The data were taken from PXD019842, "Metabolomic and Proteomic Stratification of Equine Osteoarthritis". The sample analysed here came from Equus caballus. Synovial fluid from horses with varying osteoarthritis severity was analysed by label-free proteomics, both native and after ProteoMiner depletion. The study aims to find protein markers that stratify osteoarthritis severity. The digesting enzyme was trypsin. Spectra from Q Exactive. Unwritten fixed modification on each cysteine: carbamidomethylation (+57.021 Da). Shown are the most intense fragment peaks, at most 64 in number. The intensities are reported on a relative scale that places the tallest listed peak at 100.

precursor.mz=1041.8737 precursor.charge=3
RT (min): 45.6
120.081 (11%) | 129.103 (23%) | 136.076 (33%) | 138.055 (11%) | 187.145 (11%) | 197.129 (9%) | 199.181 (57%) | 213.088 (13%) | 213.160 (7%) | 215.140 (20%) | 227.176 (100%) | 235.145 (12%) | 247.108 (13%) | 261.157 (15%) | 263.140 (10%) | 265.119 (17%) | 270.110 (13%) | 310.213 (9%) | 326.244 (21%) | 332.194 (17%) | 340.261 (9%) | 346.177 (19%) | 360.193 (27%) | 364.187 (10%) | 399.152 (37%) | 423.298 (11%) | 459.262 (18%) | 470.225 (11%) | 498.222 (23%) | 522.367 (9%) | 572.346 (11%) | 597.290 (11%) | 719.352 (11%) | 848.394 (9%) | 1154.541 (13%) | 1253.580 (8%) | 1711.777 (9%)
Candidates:
1. LLVYTILPDGEVVGDSAKYEIENCLANK: 90%
Mods: only the fixed ones | Formula: C139H223N33O46S | Monoisotopic mass: 3122.5846 Da | Explained intensity: 81% | From protein: Alpha-2-macroglobulin (A2M, F6RI47) | Residues: 540-567 | Organism: Equus caballus | Precursor neutral mass: 3122.599 Da
Fragment annotation:
y1-H2O	129.103
imm(Y)	136.076
internal TI-CO	187.145
internal TI-H2O	197.129
a2	199.181
internal PD	213.088
internal LV	213.160
internal TI	215.140
b2	227.176
internal VY-CO	235.145
internal YT-H2O	247.108
y2	261.157
internal VY	263.140
internal YT	265.119
internal PDG	270.110
b3	326.244
y3	332.194
internal VYT-H2O	346.177
internal VYT	364.187
internal PDGE	399.152
internal PDGEV	498.222
b5-H2O	572.346
internal PDGEVV	597.290
y6	719.352
y7	848.394
y21++	1154.541
y10	1253.580